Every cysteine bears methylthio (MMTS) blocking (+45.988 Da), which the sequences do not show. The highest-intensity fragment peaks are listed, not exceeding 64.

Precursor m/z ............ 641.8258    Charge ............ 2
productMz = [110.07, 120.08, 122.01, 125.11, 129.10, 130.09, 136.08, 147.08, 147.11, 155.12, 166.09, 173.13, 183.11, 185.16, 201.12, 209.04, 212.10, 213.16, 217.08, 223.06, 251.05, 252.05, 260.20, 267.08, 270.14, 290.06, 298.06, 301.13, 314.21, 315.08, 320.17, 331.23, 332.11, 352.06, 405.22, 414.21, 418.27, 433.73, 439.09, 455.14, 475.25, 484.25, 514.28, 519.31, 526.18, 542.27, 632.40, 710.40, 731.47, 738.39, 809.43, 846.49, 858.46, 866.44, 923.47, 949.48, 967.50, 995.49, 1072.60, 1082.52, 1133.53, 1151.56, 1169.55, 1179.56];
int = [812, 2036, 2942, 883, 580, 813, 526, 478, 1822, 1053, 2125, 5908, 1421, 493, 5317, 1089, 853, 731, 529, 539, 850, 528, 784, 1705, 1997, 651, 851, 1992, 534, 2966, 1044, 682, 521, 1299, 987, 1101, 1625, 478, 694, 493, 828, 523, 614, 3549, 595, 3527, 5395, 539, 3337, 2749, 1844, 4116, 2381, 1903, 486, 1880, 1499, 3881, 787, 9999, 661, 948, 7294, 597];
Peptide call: LSSCDVLTSAIK, almost certain, 99%
Mods: only the fixed ones
Chemical formula: C53H95N13O19S2
Precursor mass error: +4.8 ppm
Share of listed intensity explained: 55%
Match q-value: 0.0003
Measured neutral mass: 1281.637 Da
Order not shown by the fragments: none
Peak assignments: 129.10 -> y(1)-H2O; 130.09 -> y(1)-NH3; 147.11 -> y(1); 173.13 -> a(2); 183.11 -> b(2)-H2O; 185.16 -> int(VL-CO); 201.12 -> b(2); 213.16 -> int(VL); 260.20 -> y(2); 270.14 -> b(3)-H2O; 314.21 -> y(3)-NH3; 331.23 -> y(3); 352.06 -> int(SCD); 418.27 -> y(4); 439.09 -> int(SSCD); 519.31 -> y(5); 632.40 -> y(6); 731.47 -> y(7); 846.49 -> y(8); 995.49 -> y(9); 1082.52 -> y(10); 1169.55 -> y(11)

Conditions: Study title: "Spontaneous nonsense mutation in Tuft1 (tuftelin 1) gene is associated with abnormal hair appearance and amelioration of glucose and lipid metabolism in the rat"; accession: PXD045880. Sample source (organism): Rattus norvegicus. Conditions of this sample: strain: BXH6 recombinant inbred; material: liver; genotype: wild type. Protein cleavage by trypsin. The instrument was Orbitrap Exploris 480, and the fragmentation method was HCD.